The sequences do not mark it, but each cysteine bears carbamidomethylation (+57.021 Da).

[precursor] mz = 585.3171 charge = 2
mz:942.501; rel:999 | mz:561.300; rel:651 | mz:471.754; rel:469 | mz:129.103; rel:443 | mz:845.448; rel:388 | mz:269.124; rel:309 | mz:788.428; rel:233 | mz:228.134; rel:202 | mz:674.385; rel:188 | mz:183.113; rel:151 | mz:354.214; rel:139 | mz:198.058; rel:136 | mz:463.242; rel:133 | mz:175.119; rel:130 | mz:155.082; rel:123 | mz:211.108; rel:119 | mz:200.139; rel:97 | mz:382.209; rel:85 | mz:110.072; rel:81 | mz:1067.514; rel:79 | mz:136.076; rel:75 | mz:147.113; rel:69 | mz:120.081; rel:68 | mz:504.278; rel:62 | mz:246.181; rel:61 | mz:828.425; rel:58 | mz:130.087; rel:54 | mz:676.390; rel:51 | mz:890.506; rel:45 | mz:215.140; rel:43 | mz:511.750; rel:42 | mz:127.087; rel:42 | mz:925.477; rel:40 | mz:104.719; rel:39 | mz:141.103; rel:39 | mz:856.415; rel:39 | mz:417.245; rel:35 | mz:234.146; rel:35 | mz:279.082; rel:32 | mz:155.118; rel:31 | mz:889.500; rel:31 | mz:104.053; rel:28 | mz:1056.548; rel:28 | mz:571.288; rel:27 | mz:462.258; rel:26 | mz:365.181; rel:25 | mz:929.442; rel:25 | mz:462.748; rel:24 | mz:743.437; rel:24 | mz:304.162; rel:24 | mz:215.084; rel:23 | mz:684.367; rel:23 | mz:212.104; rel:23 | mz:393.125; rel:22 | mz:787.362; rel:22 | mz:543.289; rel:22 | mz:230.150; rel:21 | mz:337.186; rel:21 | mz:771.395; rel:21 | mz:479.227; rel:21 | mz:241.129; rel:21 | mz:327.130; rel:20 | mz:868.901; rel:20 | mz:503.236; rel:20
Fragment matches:
m/z 127.087: int(PG-28)
m/z 155.082: int(PG)
m/z 175.119: y_1
m/z 200.139: a_2
m/z 211.108: b_2-17
m/z 212.104: int(NP)
m/z 228.134: b_2
m/z 269.124: int(NPG)
m/z 304.162: y_2
m/z 354.214: a_4
m/z 365.181: b_4-17
m/z 382.209: b_4
m/z 417.245: y_3
m/z 462.748: y_9-18^2+
m/z 463.242: y_9-17^2+
m/z 471.754: y_9^2+
m/z 479.227: b_5-17
m/z 504.278: y_4
m/z 543.289: y_5-18
m/z 561.300: y_5
m/z 674.385: y_6
m/z 771.395: y_7-17
m/z 788.428: y_7
m/z 828.425: y_8-17
m/z 845.448: y_8
m/z 925.477: y_9-17
m/z 942.501: y_9
m/z 1056.548: y_10
Assignment: INPGNIGSIER
Posterior probability: 99%
Lower-ranked matches: none
PTMs: none
Monoisotopic mass: 1168.6200 Da
Backbone bonds with an ion: 10 of 10
Taxon: Clostridioides difficile
Order not shown by the fragments: none
Likely co-fragmented peptide: MM(ox)NVTLTDVK (2+, m/z 584.29): y_1 147.113, y_2 246.181, b_2 279.082, b_3 393.125, y_4 462.258, y_6 676.390, y_8 889.500

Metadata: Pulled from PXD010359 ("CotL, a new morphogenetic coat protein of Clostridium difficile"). Organism of origin: Clostridioides difficile 630. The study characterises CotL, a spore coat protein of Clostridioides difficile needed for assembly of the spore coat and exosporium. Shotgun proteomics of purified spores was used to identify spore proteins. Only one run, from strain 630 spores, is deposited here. Recorded for this sample: strain: 630; material: spores; extract: total spore proteins, urea 8 M. The proteins underwent trypsin digestion. Instrument = Q Exactive HF; fragmentation = HCD.